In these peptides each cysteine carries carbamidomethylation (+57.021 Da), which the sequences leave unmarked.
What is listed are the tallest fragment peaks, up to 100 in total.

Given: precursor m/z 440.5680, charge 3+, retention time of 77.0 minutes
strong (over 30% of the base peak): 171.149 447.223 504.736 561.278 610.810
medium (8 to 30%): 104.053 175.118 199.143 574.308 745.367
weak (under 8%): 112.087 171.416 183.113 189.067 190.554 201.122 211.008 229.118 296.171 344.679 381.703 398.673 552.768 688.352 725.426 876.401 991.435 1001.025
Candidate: VVLDMGNPYRR
Match confidence: almost certain, 99%
Monoisotopic mass: 1318.6816 Da | Precursor error: +0.4 ppm | Intensity explained: 94% | Order taken from the database: G6-N7, P8-R10
Annotated peaks:
imm(M)	104.053
imm(R-17)	112.087
a2	171.149
y1	175.118
MG internal	189.067
b2	199.143
LD-28 internal	201.122
LD internal	229.118
y4^2	296.171
y5-17^2	344.679
y6^2	381.703
y7^2	447.223
y8^2	504.736
y9-17^2	552.768
y9^2	561.278
y4-17	574.308
y10^2	610.810
y5-17	688.352
y6-17	745.367
y8-17	991.435

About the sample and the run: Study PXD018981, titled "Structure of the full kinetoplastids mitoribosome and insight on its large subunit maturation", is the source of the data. Organisms in this study: Leishmania tarentolae and Trypanosoma cruzi cruzi. The proteins were cleaved with trypsin. What were the spectra measured on? Q Exactive.